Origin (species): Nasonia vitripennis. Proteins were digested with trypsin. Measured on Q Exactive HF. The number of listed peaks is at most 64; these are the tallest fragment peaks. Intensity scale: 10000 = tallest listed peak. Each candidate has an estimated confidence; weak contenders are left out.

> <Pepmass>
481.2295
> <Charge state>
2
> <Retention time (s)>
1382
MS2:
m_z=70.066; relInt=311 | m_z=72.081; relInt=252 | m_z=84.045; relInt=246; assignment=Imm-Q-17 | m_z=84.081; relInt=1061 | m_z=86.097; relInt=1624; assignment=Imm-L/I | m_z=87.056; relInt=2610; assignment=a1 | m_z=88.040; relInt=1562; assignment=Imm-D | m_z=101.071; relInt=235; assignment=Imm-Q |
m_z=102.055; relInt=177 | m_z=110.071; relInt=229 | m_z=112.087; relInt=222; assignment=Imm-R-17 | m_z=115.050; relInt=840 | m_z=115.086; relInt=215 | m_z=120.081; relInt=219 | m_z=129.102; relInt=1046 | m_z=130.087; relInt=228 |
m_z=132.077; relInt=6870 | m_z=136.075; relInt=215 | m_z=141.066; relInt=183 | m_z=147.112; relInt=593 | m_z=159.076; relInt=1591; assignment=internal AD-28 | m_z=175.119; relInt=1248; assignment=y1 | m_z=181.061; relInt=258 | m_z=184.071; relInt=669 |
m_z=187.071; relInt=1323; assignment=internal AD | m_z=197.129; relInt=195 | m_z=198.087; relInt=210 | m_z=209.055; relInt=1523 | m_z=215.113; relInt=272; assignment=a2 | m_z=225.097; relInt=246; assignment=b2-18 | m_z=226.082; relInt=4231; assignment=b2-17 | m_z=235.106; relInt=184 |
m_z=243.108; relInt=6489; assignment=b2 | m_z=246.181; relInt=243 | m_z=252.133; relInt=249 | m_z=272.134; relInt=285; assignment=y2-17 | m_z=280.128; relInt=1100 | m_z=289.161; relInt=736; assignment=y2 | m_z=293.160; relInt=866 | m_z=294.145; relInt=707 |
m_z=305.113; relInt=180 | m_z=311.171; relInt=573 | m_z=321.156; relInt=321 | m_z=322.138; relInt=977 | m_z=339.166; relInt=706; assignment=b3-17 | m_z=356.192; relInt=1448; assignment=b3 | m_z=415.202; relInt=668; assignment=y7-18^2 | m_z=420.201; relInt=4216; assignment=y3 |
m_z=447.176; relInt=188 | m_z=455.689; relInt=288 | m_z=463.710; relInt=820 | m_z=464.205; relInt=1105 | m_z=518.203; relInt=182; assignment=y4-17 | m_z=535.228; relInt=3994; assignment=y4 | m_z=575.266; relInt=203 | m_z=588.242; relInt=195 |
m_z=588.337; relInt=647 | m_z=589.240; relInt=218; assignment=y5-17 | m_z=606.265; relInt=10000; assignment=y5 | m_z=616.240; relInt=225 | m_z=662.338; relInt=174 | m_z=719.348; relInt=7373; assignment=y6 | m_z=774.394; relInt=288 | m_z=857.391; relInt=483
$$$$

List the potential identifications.
NQLADMNR
Chance of being right: 99%
Other possibilities: n/a

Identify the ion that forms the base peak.
m/z 606.265 is labelled y5, which refers to the last 5 residues (ADMNR), charge 1+.

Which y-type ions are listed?
y1, y2, y3, y4, y5 and y6.

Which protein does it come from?
Paramyosin (100114679, A0A7M7H8N9), residues 442 to 449.

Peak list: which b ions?
b2 and b3.